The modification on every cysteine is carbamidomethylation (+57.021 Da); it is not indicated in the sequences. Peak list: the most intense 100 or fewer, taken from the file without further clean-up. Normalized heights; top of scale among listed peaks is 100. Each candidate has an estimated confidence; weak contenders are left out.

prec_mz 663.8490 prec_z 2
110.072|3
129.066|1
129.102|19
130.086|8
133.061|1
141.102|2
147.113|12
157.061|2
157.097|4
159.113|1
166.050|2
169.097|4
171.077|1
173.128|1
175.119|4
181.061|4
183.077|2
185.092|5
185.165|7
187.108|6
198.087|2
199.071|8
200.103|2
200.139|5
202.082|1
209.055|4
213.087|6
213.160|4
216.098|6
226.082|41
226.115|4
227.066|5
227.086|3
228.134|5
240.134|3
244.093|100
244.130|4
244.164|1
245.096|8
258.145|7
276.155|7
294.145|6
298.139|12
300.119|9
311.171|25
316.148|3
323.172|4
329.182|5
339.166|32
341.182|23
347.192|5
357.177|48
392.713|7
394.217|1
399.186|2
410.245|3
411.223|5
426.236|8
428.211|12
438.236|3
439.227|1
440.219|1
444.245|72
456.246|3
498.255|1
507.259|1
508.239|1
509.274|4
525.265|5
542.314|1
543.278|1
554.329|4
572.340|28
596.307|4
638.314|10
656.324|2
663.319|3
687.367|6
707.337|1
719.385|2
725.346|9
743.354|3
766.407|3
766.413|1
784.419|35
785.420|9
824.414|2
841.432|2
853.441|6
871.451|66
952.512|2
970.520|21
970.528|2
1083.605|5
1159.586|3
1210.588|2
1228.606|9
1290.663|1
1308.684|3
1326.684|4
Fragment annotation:
- y1 +K, 147.113
- y2 +E, 276.155
- y3 +A, 347.192
- y4 +P, 444.245
- y5 +K, 572.340
- y6 +D, 687.367
- y7 +P, 784.419
- y7²⁺, 392.713
- y8 +S, 871.451
- y9 +V, 970.520
- y10 +L, 1083.605
- b2 +EN, 244.093
- b3 +L, 357.177
- b4 +V, 456.246
- b5 +S, 543.278
- y1-H2O, 129.102
- y1-NH3, 130.086
- y2-H2O, 258.145
- y4-H2O, 426.236
- y5-H2O, 554.329
- y7-H2O, 766.407
- y8-H2O, 853.441
- y9-H2O, 952.512
- b2-H2O, 226.082
- b2-NH3, 227.066
- b3-H2O, 339.166
- b4-H2O, 438.236
- b5-H2O, 525.265
- a2, 216.098
- a3, 329.182
- precursor, 1326.684
- internal PA-CO, 141.102
- internal SP-CO, 157.097
- internal VS-CO, 159.113
- internal PA, 169.097
- internal SP, 185.092
- internal LV-CO, 185.165
- internal VS, 187.108
- internal NL-CO, 200.139
- internal PD, 213.087
- internal LV, 213.160
- internal NL, 228.134
- internal DK, 244.130
- internal PAE, 298.139
- internal SPD, 300.119
- internal PDK, 341.182
- internal VSPD, 399.186
- internal SPDK, 428.211
- internal PDKPA, 509.274
- internal PDKPAE, 638.314
- b2-H2O+i, 227.086
- b2+i, 245.096
- y7+i, 785.420
Hits:
1. ENLVSPDKPAEK, probability 99%
Theoretical neutral mass: 1325.6827 Da
Precursor mass error: +0.6 ppm
Intensity explained: 83%
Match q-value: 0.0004
Residues the ladder does not order: E1-N2

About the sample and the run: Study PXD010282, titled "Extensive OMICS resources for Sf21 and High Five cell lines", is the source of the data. The study covers Spodoptera frugiperda and Trichoplusia ni. Sample details: strain: Sf21; material: cells; extract: tryptic peptides, high pH reversed-phase prefractionated; method: MaxQuant Andromeda peak list, HCD FTMS. Enzyme: trypsin. Fragment peaks have been charge-reduced to 1+ wherever their charge could be determined.